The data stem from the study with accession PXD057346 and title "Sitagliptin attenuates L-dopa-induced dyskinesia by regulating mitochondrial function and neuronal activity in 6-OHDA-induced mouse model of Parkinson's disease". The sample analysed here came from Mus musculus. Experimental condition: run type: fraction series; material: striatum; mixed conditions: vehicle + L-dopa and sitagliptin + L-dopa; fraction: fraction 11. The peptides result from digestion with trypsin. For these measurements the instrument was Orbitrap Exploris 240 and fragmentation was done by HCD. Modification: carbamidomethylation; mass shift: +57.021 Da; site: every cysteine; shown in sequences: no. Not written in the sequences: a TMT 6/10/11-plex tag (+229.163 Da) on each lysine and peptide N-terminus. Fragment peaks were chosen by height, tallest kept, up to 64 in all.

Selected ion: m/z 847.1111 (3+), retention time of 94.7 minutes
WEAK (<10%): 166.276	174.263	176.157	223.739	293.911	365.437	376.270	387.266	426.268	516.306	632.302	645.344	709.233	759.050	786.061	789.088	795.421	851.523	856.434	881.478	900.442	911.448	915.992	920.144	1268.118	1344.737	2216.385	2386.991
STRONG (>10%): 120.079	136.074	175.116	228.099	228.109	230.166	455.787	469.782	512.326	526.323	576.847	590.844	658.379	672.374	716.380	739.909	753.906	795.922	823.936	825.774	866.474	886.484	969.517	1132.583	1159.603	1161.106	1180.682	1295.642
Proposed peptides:
- TKYSLEYYM(+15.99)GLAEELVR, very high
Modifications: oxidation on M9
Molecular formula: C110[13C]8H185N23[15N]2O34S
Calculated monoisotopic mass: 2538.3446 Da
Share of listed intensity explained: 57%
Precursor neutral mass: 2538.311 Da
Ion assignments: 136.074 [immonium Y], 175.116 [y(1)], 230.166 [cleaved tag], 387.266 [y(3)], 426.268 [b(3) 2+], 469.782 [b(4) 2+], 516.306 [y(4)], 526.323 [b(5) 2+], 590.844 [b(6) 2+], 645.344 [y(5)], 672.374 [b(7) 2+], 716.380 [y(6)], 753.906 [b(8) 2+], 825.774 [p-CH4SO 3+], 851.523 [b(3)], 886.484 [y(8)], 969.517 [y(9)-CH4SO], 1132.583 [y(10)-CH4SO], 1180.682 [b(6)], 1295.642 [y(11)-CH4SO]